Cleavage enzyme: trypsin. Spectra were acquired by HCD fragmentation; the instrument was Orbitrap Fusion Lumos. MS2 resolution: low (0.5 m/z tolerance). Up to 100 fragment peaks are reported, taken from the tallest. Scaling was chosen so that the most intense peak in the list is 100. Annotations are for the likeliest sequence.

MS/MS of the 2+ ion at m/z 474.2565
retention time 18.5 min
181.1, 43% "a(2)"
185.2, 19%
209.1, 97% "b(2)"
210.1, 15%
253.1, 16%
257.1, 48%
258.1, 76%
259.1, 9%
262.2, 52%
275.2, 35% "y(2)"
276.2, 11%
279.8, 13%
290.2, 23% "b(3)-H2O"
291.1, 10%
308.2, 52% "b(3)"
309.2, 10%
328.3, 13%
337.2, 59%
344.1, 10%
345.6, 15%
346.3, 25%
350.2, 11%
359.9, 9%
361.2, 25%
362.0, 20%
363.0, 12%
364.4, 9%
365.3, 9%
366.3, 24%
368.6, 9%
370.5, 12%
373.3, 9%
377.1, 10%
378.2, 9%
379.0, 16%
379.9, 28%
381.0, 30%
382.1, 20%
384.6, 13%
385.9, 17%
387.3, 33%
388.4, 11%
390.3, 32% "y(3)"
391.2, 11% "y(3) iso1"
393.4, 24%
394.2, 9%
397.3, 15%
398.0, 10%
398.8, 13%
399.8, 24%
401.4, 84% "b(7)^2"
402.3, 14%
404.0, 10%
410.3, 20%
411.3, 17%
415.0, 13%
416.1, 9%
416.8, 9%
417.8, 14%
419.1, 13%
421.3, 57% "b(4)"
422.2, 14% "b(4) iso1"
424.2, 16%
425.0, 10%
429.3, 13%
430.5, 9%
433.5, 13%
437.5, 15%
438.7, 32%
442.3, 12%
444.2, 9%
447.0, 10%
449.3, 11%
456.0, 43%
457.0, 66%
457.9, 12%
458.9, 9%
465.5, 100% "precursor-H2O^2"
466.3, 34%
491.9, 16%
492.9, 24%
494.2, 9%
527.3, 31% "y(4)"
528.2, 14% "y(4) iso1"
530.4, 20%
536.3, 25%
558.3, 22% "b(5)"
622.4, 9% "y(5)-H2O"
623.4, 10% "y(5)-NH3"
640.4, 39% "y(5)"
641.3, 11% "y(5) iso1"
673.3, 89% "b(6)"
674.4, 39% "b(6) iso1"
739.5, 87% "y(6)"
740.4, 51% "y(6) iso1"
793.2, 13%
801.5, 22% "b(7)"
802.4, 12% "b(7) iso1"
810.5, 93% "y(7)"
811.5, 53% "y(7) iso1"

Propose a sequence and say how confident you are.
{"HAVIHDQK": "firm"}

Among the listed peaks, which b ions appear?
b2, b3, b4, b5, b6 and b7.

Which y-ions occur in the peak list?
y2, y3, y4, y5, y6 and y7.

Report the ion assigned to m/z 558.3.
The ion observed at m/z 558.3 is b(5). It represents the first 5 residues (HAVIH), charge 1+.

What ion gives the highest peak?
The signal at m/z 465.5 is annotated precursor-H2O^2: the whole peptide after loss of water.